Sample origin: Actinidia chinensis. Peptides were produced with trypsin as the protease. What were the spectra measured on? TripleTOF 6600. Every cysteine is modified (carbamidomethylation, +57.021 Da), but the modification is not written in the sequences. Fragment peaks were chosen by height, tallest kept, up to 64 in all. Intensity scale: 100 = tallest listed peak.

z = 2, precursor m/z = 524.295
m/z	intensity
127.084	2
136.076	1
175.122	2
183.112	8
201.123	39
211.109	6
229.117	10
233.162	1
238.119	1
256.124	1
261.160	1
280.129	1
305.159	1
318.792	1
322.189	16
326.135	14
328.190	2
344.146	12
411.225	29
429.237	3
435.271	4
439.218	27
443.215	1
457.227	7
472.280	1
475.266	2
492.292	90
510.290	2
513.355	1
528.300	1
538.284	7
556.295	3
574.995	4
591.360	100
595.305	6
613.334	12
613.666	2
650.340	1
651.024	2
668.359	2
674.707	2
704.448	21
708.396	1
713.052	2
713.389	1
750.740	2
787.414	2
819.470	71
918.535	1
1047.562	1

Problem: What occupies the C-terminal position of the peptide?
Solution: R = arginine.

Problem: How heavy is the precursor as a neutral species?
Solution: 1046.575 Da [(m/z − 1.00728) × 2].

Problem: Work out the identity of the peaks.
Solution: [(591.360, "y5"), (492.292, "y4"), (819.470, "y7"), (201.123, "a2"), (439.218, "b4-H2O"), (704.448, "y6"), (322.189, "y2"), (326.135, "b3-H2O"), (344.146, "b3"), (229.117, "b2"), (457.227, "b4"), (538.284, "b5-H2O"), (595.305, "b6-H2O"), (211.109, "b2-H2O"), (435.271, "y3"), (556.295, "b5"), (475.266, "y4-NH3"), (175.122, "y1"), (528.300, "a5"), (708.396, "b7-H2O"), (233.162, "int(IF-CO)"), (305.159, "y2-NH3"), (918.535, "y8"), (261.160, "int(IF)")]

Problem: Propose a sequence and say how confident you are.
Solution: EVDIVGIFR
Probability correct: 99%

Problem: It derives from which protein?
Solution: Sorbitol dehydrogenase (CEY00_Acc01437, A0A2R6RWC5), residues 302 to 310 (other genes whose proteins hold it: 1).